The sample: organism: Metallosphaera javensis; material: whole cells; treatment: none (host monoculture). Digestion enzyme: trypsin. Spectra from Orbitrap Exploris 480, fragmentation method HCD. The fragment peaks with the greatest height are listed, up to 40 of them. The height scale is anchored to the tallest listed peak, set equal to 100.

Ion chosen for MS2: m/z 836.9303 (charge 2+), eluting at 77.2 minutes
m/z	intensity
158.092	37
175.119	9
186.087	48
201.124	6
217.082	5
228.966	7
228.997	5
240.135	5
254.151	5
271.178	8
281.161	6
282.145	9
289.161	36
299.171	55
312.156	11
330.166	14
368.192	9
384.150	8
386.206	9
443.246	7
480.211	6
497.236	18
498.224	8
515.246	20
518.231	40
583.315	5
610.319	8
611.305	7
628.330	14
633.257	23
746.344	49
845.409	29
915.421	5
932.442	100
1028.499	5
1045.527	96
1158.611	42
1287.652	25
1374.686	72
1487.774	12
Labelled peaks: 175.119 -> y1, 289.161 -> y2, 518.231 -> y4, 633.257 -> y5, 746.344 -> y6, 845.409 -> y7, 932.442 -> y8, 1045.527 -> y9, 1158.611 -> y10, 1287.652 -> y11, 1374.686 -> y12, 1487.774 -> y13, 186.087 -> b2, 299.171 -> b3, 386.206 -> b4, 515.246 -> b5, 628.330 -> b6, 915.421 -> y8-NH3, 1028.499 -> y9-NH3, 281.161 -> b3-H2O, 282.145 -> b3-NH3, 368.192 -> b4-H2O, 497.236 -> b5-H2O, 498.224 -> b5-NH3, 610.319 -> b6-H2O, 611.305 -> b6-NH3, 158.092 -> a2, 271.178 -> a3, 201.124 -> internal LS, 217.082 -> internal SE, 312.156 -> internal LSE-H2O, 330.166 -> internal LSE, 443.246 -> internal LSEI
Top candidate: NALSEILSVLN[Deamidated]NDNR
Estimated confidence: fairly confident, 95%
Alternative assignments: -
Precursor error: +2.0 ppm | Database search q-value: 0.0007 | Measured neutral mass: 1671.846 Da | Residues the ladder does not order: N1-A2, N12-D13